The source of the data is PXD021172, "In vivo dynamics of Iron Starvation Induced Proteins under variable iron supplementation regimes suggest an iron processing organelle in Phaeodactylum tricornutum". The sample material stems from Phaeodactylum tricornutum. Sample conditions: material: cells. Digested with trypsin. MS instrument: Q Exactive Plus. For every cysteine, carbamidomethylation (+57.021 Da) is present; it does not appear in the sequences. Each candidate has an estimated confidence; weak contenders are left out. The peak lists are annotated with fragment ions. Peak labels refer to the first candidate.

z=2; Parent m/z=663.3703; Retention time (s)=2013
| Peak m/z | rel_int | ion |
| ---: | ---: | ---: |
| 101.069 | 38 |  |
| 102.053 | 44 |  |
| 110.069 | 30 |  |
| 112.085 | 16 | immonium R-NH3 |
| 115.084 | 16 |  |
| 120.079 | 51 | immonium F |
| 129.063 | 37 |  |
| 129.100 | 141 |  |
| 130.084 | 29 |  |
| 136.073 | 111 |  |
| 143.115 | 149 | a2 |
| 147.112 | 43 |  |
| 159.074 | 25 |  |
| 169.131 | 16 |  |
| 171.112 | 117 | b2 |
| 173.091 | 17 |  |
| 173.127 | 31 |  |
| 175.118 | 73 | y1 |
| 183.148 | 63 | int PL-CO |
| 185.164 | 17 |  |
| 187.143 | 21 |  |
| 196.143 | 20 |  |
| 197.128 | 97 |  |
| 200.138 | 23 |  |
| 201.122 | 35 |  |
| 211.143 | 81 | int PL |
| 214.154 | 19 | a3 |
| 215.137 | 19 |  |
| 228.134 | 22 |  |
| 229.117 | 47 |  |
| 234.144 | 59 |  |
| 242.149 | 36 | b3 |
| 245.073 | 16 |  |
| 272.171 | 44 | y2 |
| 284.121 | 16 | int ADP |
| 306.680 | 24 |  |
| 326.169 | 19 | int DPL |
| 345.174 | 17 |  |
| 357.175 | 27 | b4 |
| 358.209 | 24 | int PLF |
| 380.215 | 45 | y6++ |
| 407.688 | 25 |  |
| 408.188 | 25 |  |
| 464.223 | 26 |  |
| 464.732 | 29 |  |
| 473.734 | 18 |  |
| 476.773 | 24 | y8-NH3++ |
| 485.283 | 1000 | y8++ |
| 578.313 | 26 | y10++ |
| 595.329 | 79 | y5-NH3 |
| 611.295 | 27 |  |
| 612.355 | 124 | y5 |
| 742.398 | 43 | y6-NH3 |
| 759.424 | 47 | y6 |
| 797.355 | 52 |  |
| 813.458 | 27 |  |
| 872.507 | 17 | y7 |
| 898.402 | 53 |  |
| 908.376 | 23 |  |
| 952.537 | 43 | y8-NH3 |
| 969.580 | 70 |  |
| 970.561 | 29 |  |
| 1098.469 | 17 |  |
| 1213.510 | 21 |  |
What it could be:
  AVADPLFPSRPR - confident
Modified residues: none
Elemental formula: C60H96N18O16
Calculated mass: 1324.7252 Da
Cleavages seen: 8 of 11
Precursor neutral mass: 1324.726 Da
Residues whose order the peaks leave open: A1-V2, P8-R10
Looks chimeric with: IDEATGELCYR/2 at m/z 663.80, with 229.117 b2 | 611.295 y4 | 797.355 y6 | 898.402 y7 | 1213.510 y10